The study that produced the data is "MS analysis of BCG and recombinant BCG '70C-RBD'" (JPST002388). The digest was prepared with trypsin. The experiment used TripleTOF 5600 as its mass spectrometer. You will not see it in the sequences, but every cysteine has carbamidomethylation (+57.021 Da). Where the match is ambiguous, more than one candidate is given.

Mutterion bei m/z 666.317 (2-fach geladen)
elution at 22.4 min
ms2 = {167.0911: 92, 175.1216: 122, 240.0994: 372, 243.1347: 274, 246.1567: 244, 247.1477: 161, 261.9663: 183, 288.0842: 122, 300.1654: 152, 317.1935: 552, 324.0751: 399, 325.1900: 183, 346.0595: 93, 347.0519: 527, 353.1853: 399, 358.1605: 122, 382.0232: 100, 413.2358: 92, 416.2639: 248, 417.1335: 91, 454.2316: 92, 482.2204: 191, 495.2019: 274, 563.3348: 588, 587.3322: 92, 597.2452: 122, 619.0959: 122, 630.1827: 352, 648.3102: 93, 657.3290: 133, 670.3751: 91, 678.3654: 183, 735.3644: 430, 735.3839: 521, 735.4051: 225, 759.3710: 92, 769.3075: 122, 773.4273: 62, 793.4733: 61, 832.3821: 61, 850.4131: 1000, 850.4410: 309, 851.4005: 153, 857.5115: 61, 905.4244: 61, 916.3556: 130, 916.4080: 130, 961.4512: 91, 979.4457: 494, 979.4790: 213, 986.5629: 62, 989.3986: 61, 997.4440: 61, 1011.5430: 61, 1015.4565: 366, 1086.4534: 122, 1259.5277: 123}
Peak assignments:
y1 175.12
y2 246.16
y3 317.19
y4 416.26
y5 563.33
y6 678.37
y7 735.38
y8 850.41
y9 979.45
b2 240.10
b3 353.19
b4 482.22
b5 597.25
b7 769.31
b8 916.36
b9 1015.46
b10 1086.45
y3-NH3 300.17
y8-H2O 832.38
y9-H2O 961.45
b9-H2O 997.44
a3 325.19
a4 454.23
LE internal 243.13
FV internal 247.15
DGD internal 288.08
LED internal 358.16
Candidates, best first:
- (pyro)-QQLEDGDFVAAR [confident, 99%]
Modifications: cyclisation to pyroglutamate on the N-terminus
Elemental formula: C57H86N16O21
Matched intensity: 59%
Bonds covered: 10 of 11
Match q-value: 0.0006
Observed mass: 1330.619 Da
Residues the ladder does not order: Q1-Q2